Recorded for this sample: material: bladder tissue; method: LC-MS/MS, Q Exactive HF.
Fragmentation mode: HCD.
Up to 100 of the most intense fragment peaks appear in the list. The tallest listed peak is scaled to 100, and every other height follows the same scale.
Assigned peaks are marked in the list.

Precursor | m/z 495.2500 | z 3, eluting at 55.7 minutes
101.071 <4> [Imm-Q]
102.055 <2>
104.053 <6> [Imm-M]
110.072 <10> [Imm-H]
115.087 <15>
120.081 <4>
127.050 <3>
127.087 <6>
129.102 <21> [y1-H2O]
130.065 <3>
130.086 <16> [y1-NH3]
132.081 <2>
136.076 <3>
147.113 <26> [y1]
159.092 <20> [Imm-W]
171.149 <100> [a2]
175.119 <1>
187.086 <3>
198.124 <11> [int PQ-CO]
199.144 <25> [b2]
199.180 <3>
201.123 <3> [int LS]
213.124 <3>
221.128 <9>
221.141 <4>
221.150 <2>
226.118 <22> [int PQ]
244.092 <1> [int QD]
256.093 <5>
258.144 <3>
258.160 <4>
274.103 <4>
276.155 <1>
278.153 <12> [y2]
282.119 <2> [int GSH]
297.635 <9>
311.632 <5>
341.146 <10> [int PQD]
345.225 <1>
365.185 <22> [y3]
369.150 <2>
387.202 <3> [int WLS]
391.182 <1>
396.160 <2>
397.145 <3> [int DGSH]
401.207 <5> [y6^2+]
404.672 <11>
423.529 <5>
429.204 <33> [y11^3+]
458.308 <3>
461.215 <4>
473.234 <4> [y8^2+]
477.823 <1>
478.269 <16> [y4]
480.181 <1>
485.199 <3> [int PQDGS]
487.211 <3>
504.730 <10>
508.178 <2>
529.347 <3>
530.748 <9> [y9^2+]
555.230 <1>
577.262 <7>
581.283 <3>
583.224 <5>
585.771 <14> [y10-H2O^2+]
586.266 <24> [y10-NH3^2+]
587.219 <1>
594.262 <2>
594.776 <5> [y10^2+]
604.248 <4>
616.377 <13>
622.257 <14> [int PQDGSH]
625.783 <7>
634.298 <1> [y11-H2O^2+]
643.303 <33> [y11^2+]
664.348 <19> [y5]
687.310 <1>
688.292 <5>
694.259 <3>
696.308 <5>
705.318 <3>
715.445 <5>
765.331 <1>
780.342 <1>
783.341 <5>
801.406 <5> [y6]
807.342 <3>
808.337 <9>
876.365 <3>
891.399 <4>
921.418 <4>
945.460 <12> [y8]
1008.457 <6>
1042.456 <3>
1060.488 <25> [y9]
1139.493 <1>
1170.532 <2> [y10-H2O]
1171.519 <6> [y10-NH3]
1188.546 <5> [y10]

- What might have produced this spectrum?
  VVPQDGSHWLSMK - confident